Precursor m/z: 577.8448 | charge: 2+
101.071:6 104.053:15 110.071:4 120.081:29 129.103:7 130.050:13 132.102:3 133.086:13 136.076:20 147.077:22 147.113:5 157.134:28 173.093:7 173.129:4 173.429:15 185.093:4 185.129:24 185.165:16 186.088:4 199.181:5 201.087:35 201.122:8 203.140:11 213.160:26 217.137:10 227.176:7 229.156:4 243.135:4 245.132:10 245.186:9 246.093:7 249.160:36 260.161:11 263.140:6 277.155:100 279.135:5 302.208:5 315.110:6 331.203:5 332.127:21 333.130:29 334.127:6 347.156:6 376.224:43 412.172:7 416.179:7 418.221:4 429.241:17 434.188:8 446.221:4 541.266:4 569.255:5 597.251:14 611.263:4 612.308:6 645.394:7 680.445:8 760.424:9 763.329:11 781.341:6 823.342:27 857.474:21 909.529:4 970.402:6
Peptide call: ALLPDGSALAVK - 90%
Modified residues: none; Formula: C52H91N13O16; Calculated mass: 1153.6707 Da; Error: +3.8 ppm; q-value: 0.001; Neutral mass: 1153.675 Da; Residues whose order the peaks leave open: A1-L2, G6-V11
Annotated peaks: 129.103 [y1-H2O]; 147.113 [y1]; 157.134 [a2]; 185.129 [b2]; 229.156 [y2-NH3]; 429.241 [y9^2+]; 645.394 [y7]; 760.424 [y8]; 857.474 [y9]

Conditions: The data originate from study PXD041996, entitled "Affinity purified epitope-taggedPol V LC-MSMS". Taxon: Arabidopsis thaliana. Sample details: strain: T87 cell line; material: cultured cells; genotype: stably expressing 3xFLAG-10xHis-NRPE1 and GFP; extract: anti-FLAG affinity purified Pol V complex; medium: JPL3 medium. Proteins were digested with trypsin. Measured on Q Exactive (HCD).